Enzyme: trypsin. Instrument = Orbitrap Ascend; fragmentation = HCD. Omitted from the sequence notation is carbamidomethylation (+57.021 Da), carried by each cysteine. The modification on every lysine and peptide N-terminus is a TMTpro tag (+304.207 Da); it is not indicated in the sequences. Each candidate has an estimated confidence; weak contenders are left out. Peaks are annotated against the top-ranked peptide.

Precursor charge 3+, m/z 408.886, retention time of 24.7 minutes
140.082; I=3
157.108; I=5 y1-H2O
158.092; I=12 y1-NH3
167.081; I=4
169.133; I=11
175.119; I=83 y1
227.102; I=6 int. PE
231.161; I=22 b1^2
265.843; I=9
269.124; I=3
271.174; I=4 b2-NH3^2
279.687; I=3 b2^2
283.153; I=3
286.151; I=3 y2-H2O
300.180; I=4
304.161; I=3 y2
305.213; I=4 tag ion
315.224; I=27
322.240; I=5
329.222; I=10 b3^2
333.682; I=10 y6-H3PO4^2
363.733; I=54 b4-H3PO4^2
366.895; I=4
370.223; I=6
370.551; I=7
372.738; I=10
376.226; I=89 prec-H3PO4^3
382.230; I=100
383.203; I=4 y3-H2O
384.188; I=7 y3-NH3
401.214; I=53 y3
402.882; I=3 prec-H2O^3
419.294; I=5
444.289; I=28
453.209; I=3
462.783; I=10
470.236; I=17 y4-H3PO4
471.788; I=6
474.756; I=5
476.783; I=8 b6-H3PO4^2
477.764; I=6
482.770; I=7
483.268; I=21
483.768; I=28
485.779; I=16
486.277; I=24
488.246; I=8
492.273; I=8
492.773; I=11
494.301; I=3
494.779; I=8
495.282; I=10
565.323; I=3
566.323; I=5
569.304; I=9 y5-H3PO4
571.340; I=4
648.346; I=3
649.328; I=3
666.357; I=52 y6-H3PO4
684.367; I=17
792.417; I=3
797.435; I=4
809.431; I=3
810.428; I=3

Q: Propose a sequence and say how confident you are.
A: RPVS[Phospho]PER
Probability: 99%

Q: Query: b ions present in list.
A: b1, b2 and b3.

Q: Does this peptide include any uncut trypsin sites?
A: Zero.